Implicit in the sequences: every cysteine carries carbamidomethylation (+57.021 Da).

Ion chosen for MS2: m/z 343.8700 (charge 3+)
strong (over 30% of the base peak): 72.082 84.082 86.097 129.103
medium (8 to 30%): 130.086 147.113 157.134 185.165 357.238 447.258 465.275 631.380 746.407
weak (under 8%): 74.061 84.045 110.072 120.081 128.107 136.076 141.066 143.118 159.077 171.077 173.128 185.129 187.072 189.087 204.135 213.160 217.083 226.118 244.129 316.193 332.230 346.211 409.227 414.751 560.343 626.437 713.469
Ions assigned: 147.113 -> y(1) +K | 74.061 -> y(1) 2+ | 204.135 -> y(2) +G | 332.230 -> y(3) +K | 447.258 -> y(4) +D | 560.343 -> y(5) +I | 631.380 -> y(6) +A | 316.193 -> y(6) 2+ | 746.407 -> y(7) +D | 409.227 -> y(8) 2+ +A | 213.160 -> b(2) +VL | 129.103 -> y(1)-H2O | 130.086 -> y(1)-NH3 | 185.165 -> a(2) | 157.134 -> internal-LA-CO | 159.077 -> internal-AD-CO | 185.129 -> internal-LA | 187.072 -> internal-AD | 244.129 -> internal-DK | 72.082 -> imm V | 84.082 -> imm K-NH3 | 86.097 -> imm L/I
Candidate sequences:
* VLADAIDKGK: confident, 99%
Modified residues: none
Molecular formula: C45H80N12O15
Calculated mass: 1028.5866 Da
Intensity explained: 79%
Protein match: Mitochondrial fission process protein 1 (MTFP1, Q9UDX5)
Protein positions: 52-61
Protein's organism: Homo sapiens

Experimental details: Sample source (organism): Homo sapiens. Sample details: material: glioblastoma cell line cells. Ion dissociation was performed by HCD.